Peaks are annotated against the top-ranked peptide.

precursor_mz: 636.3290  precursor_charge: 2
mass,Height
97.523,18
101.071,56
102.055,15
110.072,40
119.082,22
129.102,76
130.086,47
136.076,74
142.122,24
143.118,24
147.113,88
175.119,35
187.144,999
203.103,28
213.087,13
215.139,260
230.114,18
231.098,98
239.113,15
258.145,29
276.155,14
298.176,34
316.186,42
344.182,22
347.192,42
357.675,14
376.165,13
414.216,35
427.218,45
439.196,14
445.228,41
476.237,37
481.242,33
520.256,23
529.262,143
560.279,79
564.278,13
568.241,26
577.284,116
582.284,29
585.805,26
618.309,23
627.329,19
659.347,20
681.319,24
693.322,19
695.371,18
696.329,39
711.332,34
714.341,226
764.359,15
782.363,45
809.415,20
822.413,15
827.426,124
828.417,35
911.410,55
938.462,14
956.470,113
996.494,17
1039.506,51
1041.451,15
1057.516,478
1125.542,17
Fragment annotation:
ion	m/z
y1	147.113
y2	276.155
y3	347.192
y4	476.237
y5	577.284
y6	714.341
y6(2+)	357.675
y7	827.426
y7(2+)	414.216
y8	956.470
y9	1057.516
y9(2+)	529.262
y10(2+)	585.805
b2	215.139
b3	316.186
b4	445.228
b6	695.371
b9	996.494
b10	1125.542
y1-18	129.102
y1-17	130.086
y2-18	258.145
y6-18	696.329
y7-18	809.415
y8-18	938.462
y9-18	1039.506
y9-18(2+)	520.256
b3-18	298.176
b4-18	427.218
a2	187.144
internal TE-28	203.103
internal TE-18	213.087
internal TE	231.098
internal HT	239.113
internal ITE	344.182
internal HTEA	439.196
internal TEIH	481.242
Imm-E	102.055
Imm-H	110.072
Matches:
1) TITEIHTEAEK	very strong, 99%
Modifications: none
Formula: C54H90N14O21
Calculated monoisotopic mass: 1270.6405 Da
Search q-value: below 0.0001
Observed mass: 1270.643 Da

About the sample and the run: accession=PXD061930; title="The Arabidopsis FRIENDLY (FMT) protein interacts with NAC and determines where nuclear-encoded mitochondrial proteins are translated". The sample was sourced from Arabidopsis thaliana. Sample details: material: seedlings; time: 8 days growth, 6 h biotin labelling; medium: liquid medium; extract: streptavidin-purified biotinylated proteins, on-bead trypsin digest. Peptides were generated by digestion with trypsin. Spectra from Q Exactive Plus.